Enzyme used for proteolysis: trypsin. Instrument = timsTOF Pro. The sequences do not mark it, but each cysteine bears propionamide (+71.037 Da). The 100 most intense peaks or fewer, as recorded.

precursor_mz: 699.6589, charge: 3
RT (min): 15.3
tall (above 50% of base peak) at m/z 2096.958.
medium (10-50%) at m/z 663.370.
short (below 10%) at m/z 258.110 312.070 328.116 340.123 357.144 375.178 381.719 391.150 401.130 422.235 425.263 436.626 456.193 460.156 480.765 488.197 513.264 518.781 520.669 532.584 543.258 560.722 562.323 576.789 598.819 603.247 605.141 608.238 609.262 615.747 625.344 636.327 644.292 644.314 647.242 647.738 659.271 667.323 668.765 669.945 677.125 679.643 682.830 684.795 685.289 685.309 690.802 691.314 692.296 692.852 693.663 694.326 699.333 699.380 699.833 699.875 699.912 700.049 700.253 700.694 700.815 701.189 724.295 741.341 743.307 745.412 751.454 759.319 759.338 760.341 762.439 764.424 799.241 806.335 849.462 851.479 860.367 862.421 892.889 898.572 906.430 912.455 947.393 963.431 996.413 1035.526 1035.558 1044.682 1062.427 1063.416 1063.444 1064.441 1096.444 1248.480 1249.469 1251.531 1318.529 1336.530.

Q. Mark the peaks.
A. {"425.263": "y3 +HIR", "562.323": "y4 +H", "663.370": "y5 +T", "762.439": "y6 +V", "381.719": "y6++", "849.462": "y7 +S", "1035.526": "y9 +GE", "543.258": "b4", "644.292": "b5 +T", "759.319": "b6 +D", "860.367": "b7 +T", "947.393": "b8 +S", "1062.427": "b9 +D", "1248.480": "b11 +GE", "745.412": "y6-NH3", "615.747": "b11-H2O++", "659.271": "b12-H2O++", "693.663": "precursor-H2O+++", "488.197": "int. EEQT"}

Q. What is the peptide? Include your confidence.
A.
  REEQTDTSDGESVTHHIR (prob. 99%)

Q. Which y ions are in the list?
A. y3, y4, y5, y6, y7 and y9.

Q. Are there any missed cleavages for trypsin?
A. Missed sites: 1, after R1.

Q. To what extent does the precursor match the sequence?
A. Taking 699.6579 as the calculated m/z, the error equals +1.4 ppm.

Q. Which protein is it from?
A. Guanine nucleotide-binding protein-like 1 (GNL1, P36915), residues 44 to 61.